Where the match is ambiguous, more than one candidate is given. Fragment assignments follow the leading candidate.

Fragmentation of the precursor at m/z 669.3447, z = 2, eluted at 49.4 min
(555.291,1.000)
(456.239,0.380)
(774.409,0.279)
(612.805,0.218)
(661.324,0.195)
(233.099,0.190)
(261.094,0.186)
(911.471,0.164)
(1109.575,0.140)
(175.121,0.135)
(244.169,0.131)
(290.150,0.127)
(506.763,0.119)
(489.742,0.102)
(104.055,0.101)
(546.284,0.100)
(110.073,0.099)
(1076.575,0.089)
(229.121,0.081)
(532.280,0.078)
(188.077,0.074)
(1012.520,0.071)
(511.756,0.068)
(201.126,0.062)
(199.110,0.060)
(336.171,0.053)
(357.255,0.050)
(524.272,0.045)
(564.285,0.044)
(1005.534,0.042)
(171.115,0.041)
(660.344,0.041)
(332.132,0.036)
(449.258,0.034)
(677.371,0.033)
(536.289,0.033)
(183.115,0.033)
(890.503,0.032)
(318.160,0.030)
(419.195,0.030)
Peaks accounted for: [(175.121, "y1"), (290.150, "y2"), (419.195, "y3"), (532.280, "y4"), (661.324, "y5"), (774.409, "y6"), (911.471, "y7"), (456.239, "y7²⁺"), (1012.520, "y8"), (506.763, "y8²⁺"), (1109.575, "y9"), (555.291, "y9²⁺"), (612.805, "y10²⁺"), (229.121, "b2"), (564.285, "b5"), (677.371, "b6"), (546.284, "y9-H2O²⁺"), (201.126, "a2"), (536.289, "a5"), (660.344, "precursor-H2O²⁺"), (171.115, "internal PT-CO"), (199.110, "internal PT"), (318.160, "internal PTH-H2O"), (336.171, "internal PTH"), (449.258, "internal PTHL"), (110.073, "immonium H")]
Ranking:
- IDPTHLELEDR (confidence 0.99)
Modifications: none
Elemental formula: C57H92N16O21
Calculated monoisotopic mass: 1336.6623 Da
Error: +9.4 ppm
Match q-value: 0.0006
Source protein: Small ribosomal subunit protein uS5 (rpsE, A0A2R7ZUI9)
Location: 4-14
Organism: Carnobacterium divergens
Neutral mass: 1336.675 Da
Peptide ends: one end was not made by the enzyme

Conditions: Sample details: material: bacterial cells; medium: meat simulation medium; time: exponential growth phase. The sample was digested using trypsin. Instrument: Q Exactive HF-X; fragmentation: HCD.